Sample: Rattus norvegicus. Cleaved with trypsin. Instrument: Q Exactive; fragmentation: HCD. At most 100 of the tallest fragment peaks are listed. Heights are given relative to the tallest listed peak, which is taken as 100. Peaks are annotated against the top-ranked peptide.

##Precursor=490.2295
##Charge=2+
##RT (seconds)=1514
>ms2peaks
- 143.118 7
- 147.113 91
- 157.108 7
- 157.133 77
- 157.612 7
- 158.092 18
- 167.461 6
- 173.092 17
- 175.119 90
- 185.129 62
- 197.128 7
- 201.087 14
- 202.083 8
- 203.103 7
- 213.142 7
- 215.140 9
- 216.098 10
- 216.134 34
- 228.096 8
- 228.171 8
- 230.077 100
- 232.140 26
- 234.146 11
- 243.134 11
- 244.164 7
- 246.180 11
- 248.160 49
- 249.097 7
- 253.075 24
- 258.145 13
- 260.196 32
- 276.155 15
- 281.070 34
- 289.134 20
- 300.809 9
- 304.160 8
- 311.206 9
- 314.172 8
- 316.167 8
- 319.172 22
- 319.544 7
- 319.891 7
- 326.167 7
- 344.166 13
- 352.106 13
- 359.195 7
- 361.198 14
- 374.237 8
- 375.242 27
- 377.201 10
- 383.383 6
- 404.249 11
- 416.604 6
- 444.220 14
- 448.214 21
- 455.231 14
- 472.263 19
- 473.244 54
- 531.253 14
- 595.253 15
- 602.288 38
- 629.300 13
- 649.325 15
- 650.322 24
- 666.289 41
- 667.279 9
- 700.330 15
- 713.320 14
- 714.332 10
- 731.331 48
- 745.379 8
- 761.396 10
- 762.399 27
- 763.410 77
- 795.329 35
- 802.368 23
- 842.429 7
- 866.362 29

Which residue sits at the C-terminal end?
Arginine, R.

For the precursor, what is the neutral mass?
978.444 Da, which is the difference m/z − 1.00728 multiplied by 2.

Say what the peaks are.
157.108 y1-H2O, 157.133 a2, 158.092 y1-NH3, 175.119 y1, 185.129 b2, 216.098 y4-NH3++, 232.140 y2, 314.172 b3, 319.172 y3, 448.214 y4, 531.253 y5-CH4SO, 595.253 y5, 602.288 y6-CH4SO, 666.289 y6, 731.331 y7-CH4SO, 795.329 y7, 802.368 y8-CH4SO, 866.362 y8

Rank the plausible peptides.
LAEAM(+15.99)ESGR
P(correct): 0.99
Next best: none

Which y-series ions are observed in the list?
y1, y2, y3, y4, y5, y6, y7 and y8.

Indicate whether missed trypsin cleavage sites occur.
None.

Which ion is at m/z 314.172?
Peak m/z 314.172 -> b3: the first 3 residues (LAE), charge 1+.